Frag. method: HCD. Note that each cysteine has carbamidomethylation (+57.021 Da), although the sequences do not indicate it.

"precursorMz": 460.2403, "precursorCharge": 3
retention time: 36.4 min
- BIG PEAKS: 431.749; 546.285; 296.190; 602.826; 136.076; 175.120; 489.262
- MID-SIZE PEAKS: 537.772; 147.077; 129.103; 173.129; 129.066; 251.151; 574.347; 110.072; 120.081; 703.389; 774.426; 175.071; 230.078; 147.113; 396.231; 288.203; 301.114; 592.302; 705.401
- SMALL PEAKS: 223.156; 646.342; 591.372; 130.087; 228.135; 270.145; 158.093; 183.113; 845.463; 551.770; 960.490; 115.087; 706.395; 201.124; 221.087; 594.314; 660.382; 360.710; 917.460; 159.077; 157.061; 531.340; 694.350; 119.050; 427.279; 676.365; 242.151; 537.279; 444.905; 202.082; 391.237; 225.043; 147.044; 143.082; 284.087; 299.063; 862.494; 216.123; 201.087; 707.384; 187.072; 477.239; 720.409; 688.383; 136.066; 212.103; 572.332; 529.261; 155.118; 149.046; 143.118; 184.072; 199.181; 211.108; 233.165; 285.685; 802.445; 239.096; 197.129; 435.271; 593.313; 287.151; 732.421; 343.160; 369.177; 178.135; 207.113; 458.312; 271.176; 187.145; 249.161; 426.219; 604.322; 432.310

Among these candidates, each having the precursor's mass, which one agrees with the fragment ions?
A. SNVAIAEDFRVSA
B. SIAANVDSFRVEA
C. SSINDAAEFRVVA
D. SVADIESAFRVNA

Final answer: C, SSINDAAEFRVVA.

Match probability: 90%
Peak annotations:
115.087 → int. AA-CO
120.081 → imm. F
143.082 → int. AA
147.077 → a2
157.061 → b2-H2O
159.077 → int. DA-CO
175.071 → b2
187.072 → int. DA
270.145 → b3-H2O
296.190 → y5 2+
360.710 → y6 2+
396.231 → y7 2+
427.279 → y4-NH3
431.749 → y8 2+
489.262 → y9 2+
537.279 → y10-H2O 2+
537.772 → y10-NH3 2+
546.285 → y10 2+
574.347 → y5-NH3
591.372 → y5
594.314 → y11-NH3 2+
602.826 → y11 2+
646.342 → y12 2+
703.389 → y6-NH3
720.409 → y6
774.426 → y7-NH3
845.463 → y8-NH3
862.494 → y8
960.490 → y9-NH3